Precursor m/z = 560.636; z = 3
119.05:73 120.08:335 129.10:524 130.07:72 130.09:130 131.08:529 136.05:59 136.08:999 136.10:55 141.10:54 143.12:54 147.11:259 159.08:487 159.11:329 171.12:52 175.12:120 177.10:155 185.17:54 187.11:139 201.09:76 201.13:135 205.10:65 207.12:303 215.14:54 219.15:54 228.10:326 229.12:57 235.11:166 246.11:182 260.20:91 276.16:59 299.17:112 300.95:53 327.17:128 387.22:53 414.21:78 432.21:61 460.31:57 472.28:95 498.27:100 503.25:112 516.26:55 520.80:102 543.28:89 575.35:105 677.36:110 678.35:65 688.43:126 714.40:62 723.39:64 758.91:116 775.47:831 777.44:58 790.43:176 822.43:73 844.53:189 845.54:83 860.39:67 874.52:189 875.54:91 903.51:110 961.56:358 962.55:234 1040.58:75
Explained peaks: 129.10 (y1-H2O) | 130.07 (y2-NH3++) | 130.09 (y1-NH3) | 136.08 (imm. Y) | 147.11 (y1) | 207.12 (a2) | 235.11 (b2) | 276.16 (y2) | 520.80 (y9++) | 677.36 (y6) | 723.39 (y12++) | 758.91 (y13++) | 790.43 (y7) | 903.51 (y8) | 1040.58 (y9)
What it could be:
1. YAELYHIISSNLEK (99%)
Modified residues: none
Intensity explained: 32%
Protein: Proteasome activator complex subunit 2 (PSME2, Q9UL46)
Residues: 213-226
Organism: Homo sapiens
Neutral mass: 1678.886 Da
Termini: one end was not made by the enzyme
Residues whose order the peaks leave open: E3-Y5, S9-L12

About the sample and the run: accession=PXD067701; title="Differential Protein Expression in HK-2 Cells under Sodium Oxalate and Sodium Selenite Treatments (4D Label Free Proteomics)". Species: Homo sapiens. Recorded for this sample: strain: HK-2; material: cells. The protein sample was treated with trypsin for digestion. The fragmentation method was HCD, and the measurements were made on Q Exactive.